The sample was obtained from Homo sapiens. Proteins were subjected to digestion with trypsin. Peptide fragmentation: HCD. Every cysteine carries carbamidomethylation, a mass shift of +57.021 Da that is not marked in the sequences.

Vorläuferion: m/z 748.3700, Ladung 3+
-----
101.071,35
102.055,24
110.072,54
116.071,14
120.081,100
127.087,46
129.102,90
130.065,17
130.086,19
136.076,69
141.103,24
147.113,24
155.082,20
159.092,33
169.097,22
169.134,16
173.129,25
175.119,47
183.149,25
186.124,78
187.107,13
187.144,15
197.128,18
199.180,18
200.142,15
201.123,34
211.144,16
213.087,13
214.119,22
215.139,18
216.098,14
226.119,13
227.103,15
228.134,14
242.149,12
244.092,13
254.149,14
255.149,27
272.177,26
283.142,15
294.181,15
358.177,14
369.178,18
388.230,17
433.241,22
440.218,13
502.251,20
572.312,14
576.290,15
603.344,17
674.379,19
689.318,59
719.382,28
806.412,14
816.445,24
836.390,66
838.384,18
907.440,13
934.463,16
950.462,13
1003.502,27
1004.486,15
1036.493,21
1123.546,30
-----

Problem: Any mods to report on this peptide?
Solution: The answer is no.

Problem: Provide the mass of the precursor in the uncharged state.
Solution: The value is 2242.088 Da, the product of (m/z − 1.00728) and 3.

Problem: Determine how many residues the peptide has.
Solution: Length: 20 residues.

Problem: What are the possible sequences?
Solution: RTVNTFSQSVSSLFGEDNVR
Confidence in the match: 99%
Other possibilities: none close

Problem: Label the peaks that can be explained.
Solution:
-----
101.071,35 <Imm-Q>
102.055,24 <Imm-E>
110.072,54 <?>
116.071,14 <?>
120.081,100 <Imm-F>
127.087,46 <?>
129.102,90 <?>
130.065,17 <?>
130.086,19 <?>
136.076,69 <?>
141.103,24 <?>
147.113,24 <?>
155.082,20 <?>
159.092,33 <?>
169.097,22 <?>
169.134,16 <?>
173.129,25 <?>
175.119,47 <y1>
183.149,25 <?>
186.124,78 <?>
187.107,13 <?>
187.144,15 <?>
197.128,18 <?>
199.180,18 <?>
200.142,15 <?>
201.123,34 <?>
211.144,16 <?>
213.087,13 <?>
214.119,22 <?>
215.139,18 <?>
216.098,14 <?>
226.119,13 <?>
227.103,15 <?>
228.134,14 <?>
242.149,12 <?>
244.092,13 <?>
254.149,14 <?>
255.149,27 <?>
272.177,26 <?>
283.142,15 <?>
294.181,15 <?>
358.177,14 <?>
369.178,18 <?>
388.230,17 <y3>
433.241,22 <?>
440.218,13 <?>
502.251,20 <b9-H2O++>
572.312,14 <b5>
576.290,15 <?>
603.344,17 <?>
674.379,19 <?>
689.318,59 <y6>
719.382,28 <b6>
806.412,14 <b7>
816.445,24 <?>
836.390,66 <y7>
838.384,18 <?>
907.440,13 <?>
934.463,16 <b8>
950.462,13 <?>
1003.502,27 <b9-H2O>
1004.486,15 <b9-NH3>
1036.493,21 <y9>
1123.546,30 <y10>
-----

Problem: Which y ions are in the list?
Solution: y1, y3, y6, y7, y9 and y10.